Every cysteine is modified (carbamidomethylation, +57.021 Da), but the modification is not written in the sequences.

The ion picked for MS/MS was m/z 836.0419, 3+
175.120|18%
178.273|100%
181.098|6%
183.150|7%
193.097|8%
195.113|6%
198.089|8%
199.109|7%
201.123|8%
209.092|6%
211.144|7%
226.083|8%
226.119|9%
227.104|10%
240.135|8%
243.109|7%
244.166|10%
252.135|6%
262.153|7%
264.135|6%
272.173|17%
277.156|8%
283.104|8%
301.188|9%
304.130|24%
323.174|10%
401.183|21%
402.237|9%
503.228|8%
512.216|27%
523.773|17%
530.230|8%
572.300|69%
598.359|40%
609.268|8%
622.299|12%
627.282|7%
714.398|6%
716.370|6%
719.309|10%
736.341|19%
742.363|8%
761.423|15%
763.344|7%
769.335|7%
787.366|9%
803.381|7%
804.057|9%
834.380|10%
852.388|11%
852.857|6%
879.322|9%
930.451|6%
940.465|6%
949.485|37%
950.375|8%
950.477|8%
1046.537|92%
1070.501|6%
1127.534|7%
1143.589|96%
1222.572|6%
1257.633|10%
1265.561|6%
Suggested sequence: EPGYT(ph)PPGAGNQNPPGMYPVTGPK (almost certain)
Share of listed intensity explained: 54%; Observed mass: 2505.104 Da
Matched peaks:
175.120|18% = ?
178.273|100% = ?
181.098|6% = ?
183.150|7% = ?
193.097|8% = ?
195.113|6% = internal PP
198.089|8% = ?
199.109|7% = a2
201.123|8% = internal VT
209.092|6% = b2-H2O
211.144|7% = ?
226.083|8% = ?
226.119|9% = internal PGA
227.104|10% = b2
240.135|8% = ?
243.109|7% = internal NQ
244.166|10% = y2
252.135|6% = internal PPG
262.153|7% = ?
264.135|6% = ?
272.173|17% = ?
277.156|8% = ?
283.104|8% = ?
301.188|9% = y3
304.130|24% = ?
323.174|10% = internal PPGA
401.183|21% = ?
402.237|9% = y4
503.228|8% = ?
512.216|27% = ?
523.773|17% = y10++
530.230|8% = b5-H3PO4
572.300|69% = y11++
598.359|40% = y6
609.268|8% = ?
622.299|12% = ?
627.282|7% = b6-H3PO4
714.398|6% = ?
716.370|6% = ?
719.309|10% = ?
736.341|19% = ?
742.363|8% = ?
761.423|15% = y7
763.344|7% = ?
769.335|7% = ?
787.366|9% = ?
803.381|7% = prec-H3PO4+++
804.057|9% = ?
834.380|10% = ?
852.388|11% = b9-H3PO4
852.857|6% = ?
879.322|9% = ?
930.451|6% = ?
940.465|6% = ?
949.485|37% = y9
950.375|8% = b9
950.477|8% = y9 isotope
1046.537|92% = y10
1070.501|6% = ?
1127.534|7% = ?
1143.589|96% = y11
1222.572|6% = ?
1257.633|10% = y12
1265.561|6% = b13-H3PO4

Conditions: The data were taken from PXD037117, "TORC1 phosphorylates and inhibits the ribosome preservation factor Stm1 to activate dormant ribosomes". Species in the dataset: Saccharomyces cerevisiae and Homo sapiens. Recorded for this sample: extract: phosphopeptides (Fe(III)-IMAC enrichment). MS used: Orbitrap Fusion Lumos.